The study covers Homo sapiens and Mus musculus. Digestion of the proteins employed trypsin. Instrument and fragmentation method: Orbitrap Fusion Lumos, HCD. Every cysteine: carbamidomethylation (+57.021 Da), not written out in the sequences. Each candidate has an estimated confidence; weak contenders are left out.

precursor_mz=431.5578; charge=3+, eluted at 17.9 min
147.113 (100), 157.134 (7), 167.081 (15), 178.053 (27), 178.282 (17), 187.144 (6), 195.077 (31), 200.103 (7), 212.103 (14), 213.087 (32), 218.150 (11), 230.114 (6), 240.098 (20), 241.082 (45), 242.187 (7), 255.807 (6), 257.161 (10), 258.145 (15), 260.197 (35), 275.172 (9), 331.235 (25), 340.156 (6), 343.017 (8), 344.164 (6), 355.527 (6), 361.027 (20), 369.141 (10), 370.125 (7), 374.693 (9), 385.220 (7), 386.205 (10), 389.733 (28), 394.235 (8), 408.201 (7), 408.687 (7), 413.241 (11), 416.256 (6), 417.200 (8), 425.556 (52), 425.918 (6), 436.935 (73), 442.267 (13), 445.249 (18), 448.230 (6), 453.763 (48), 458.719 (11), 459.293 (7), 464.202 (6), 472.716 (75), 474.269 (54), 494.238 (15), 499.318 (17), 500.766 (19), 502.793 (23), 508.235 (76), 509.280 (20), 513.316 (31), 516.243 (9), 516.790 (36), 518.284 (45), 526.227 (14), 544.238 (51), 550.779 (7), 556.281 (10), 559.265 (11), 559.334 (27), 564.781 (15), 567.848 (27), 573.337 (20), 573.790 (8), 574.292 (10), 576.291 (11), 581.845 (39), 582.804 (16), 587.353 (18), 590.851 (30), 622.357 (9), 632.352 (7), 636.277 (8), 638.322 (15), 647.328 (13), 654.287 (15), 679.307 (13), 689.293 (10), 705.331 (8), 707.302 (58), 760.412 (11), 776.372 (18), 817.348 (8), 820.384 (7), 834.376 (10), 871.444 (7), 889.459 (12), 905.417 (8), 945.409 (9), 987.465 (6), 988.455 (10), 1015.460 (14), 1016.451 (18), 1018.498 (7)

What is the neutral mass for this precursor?
The m/z less the proton mass (1.00728), all multiplied by 3, is 1291.652 Da.

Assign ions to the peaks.
147.113	y1 +K
260.197	y2 +L
331.235	y3 +A
459.293	y4 +Q
622.357	y5 +Y
389.733	y6(2+) +R
453.763	y7(2+) +Q
518.284	y8(2+) +E
582.804	y9(2+) +E
834.376	b6
242.187	y2-H2O
442.267	y4-NH3
445.249	y7-NH3(2+)
509.280	y8-H2O(2+)
574.292	y9-NH3(2+)
240.098	b2-H2O
241.082	b2-NH3
369.141	b3-H2O
370.125	b3-NH3
654.287	b5-NH3
817.348	b6-NH3
408.687	b6-H2O(2+)
945.409	b7-NH3
472.716	b7-H2O(2+)
1015.460	b8-H2O
1016.451	b8-NH3
508.235	b8-H2O(2+)
564.781	b9-H2O(2+)
230.114	a2
425.556	prec-H2O(3+)
200.103	internal-QA
448.230	internal-QRY
576.291	internal-QRYQ

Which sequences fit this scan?
QEEQRYQALK (very high)

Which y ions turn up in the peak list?
y1, y2, y3, y4, y5, y6, y7, y8 and y9.

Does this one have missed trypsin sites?
Missed sites: 1, after R5.